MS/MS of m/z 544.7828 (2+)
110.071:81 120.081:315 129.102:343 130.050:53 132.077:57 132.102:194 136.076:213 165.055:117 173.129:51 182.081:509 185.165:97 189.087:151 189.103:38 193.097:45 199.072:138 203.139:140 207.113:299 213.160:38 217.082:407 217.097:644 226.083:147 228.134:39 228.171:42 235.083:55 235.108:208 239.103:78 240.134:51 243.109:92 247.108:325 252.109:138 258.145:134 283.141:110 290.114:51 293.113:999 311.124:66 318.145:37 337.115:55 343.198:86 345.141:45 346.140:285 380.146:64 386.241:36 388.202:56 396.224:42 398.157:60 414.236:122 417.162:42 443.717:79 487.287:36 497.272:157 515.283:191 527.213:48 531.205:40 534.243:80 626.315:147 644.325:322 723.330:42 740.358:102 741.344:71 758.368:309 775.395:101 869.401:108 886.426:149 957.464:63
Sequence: KVDATENQAL 99%
Mods: none; Formula: C45H77N13O18; Precursor mass error: +0.1 ppm; Cleavages seen: 8 of 9; Source protein: Protein disulfide-isomerase 1 (pdi-1, Q17967); Protein positions: 80-89; Protein's organism: Caenorhabditis elegans; Stretches of unproven order: K1-V2
Explained peaks:
b6 644.33
b7 758.37
y1 132.10
b5 515.28
b5-H2O 497.27
b8 886.43
b6-H2O 626.32
y2 203.14
b5^2 258.15
b4 414.24
b8-NH3 869.40
b7-H2O 740.36
b3 343.20
b8^2 443.72
b7-NH3 741.34
b9 957.46
internal-TEN 345.14
internal-DATE 417.16
b2 228.17
b4-H2O 396.22
a4 386.24
a5 487.29

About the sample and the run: The sample was sourced from Caenorhabditis elegans. Proteins were subjected to digestion with chymotrypsin.